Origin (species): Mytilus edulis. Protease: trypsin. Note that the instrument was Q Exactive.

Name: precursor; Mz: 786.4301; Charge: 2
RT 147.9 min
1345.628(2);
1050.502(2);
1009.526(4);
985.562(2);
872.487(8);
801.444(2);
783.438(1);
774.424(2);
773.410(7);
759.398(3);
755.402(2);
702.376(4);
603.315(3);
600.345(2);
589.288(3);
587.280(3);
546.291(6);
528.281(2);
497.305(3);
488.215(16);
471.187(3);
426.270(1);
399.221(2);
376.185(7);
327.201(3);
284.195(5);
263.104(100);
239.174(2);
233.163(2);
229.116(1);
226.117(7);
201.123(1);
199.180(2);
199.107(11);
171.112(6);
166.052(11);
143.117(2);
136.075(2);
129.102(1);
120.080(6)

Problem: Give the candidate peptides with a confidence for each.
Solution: AVIFDLGGVIVPQPM[Oxidation]
Certainty: 98%
Alternatives: none close

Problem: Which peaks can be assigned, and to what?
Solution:
- 120.080: immonium F
- 143.117: a_2
- 166.052: y_1
- 171.112: b_2
- 199.107: y_2-CH4SO
- 201.123: int DL-CO
- 226.117: int PQ
- 229.116: int DL
- 263.104: y_2
- 284.195: b_3
- 327.201: int LGGV
- 376.185: int IFD
- 471.187: y_4-NH3
- 488.215: y_4
- 528.281: b_5-H2O
- 546.291: b_5
- 587.280: y_5
- 755.402: b_8-H2O
- 773.410: b_8
- 872.487: b_9
- 985.562: b_10
- 1009.526: y_10-NH3

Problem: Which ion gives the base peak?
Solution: The ion y_2 accounts for m/z 263.104: the last 2 residues (PM), charge 1+.

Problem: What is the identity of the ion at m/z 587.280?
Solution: m/z 587.280 is assigned as y_5, that is, the last 5 residues (VPQPM), charge 1+.

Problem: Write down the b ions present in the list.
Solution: b2, b3, b5, b8, b9 and b10.